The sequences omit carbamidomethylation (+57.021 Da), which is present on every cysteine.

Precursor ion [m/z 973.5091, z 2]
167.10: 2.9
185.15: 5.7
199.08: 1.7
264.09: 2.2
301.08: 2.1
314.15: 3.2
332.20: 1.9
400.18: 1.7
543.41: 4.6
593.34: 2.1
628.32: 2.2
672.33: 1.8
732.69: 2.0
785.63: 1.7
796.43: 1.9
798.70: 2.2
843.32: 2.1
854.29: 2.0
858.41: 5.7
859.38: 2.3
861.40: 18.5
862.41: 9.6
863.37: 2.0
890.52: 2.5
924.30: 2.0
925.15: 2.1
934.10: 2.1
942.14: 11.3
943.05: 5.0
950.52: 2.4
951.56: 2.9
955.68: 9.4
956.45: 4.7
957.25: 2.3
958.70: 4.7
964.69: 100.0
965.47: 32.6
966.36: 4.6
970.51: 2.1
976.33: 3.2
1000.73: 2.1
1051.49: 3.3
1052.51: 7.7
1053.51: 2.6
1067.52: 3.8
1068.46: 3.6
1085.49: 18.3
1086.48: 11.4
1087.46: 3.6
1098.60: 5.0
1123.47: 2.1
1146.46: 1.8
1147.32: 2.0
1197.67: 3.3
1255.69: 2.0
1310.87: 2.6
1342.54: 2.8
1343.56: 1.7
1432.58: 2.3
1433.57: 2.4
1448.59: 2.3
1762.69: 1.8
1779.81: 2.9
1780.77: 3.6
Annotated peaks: 185.15 y1 +R(+10); 332.20 y2 +F; 861.40 y8; 976.33 y9 +D; 1432.58 y14; 1779.81 y17 +PLH; 890.52 y17++; 264.09 b2 +R(+10)P; 672.33 b6; 970.51 b9 +QAV; 1085.49 b10 +D; 1255.69 b12 +VA; 1342.54 b13 +S; 167.10 y1-H2O; 314.15 y2-H2O; 1067.52 b10-H2O; 964.69 p-H2O++; 862.41 y8 isotope; 1086.48 b10 isotope; 1343.56 b13 isotope; 1433.57 y14 isotope; 1780.77 y17 isotope
Peptide: R(+10)PLHSAQAVDVASASNFR(+10) (firm, 99%)
PTMs: a heavy SILAC label on R1 and a heavy SILAC label on R18 | Formula: C70[13C]12H132N20[15N]8O26 | Calculated mass: 1945.0033 Da | Explained intensity: 55% | Bond coverage: 10 of 17 | Species: Homo sapiens | Residues whose order the peaks leave open: L3-H4, S5-A6, Q7-V9, V11-A12, A14-N16

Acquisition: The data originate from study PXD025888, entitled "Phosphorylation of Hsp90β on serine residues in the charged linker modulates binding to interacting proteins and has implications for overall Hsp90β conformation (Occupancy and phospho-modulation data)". The sample was obtained from Homo sapiens. Analysis was carried out on Orbitrap Fusion. Fragment tolerance: 0.5 m/z.